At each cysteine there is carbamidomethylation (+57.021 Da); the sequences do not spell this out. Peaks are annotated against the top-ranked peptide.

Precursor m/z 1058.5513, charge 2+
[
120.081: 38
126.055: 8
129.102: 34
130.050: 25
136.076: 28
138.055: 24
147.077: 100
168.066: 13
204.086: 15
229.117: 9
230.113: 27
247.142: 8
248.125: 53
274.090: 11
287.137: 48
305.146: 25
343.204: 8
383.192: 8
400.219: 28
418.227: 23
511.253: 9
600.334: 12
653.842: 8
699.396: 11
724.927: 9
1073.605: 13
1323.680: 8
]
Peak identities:
147.077 y1
248.125 y2
287.137 y3-H2O
120.081 imm(F)
400.219 y4-H2O
136.076 imm(Y)
230.113 y2-H2O
130.050 y1-NH3
305.146 y3
418.227 y4
1073.605 b10
600.334 b6
699.396 b7
511.253 internal FLSY
229.117 internal VE
653.842 b12-NH3 2+
1323.680 b12
247.142 internal FV
Possible identities:
1) KAGTELVNFLSYFVELGTQ	90%
Monoisotopic mass: 2115.0888 Da
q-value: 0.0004
Protein match: Apolipoprotein A-II (APOA2, P02652)
Organism: Homo sapiens
Precursor neutral mass: 2115.088 Da
Order not fixed by the main ion series: K1-L6, N8-L10, S11-Y12, F13-E15

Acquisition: Origin (species): Homo sapiens. Experimental condition: material: HDL from plasma; clinical group: hemodialysis, non-diabetic. Digestion enzyme: trypsin. Note that the instrument was Q Exactive.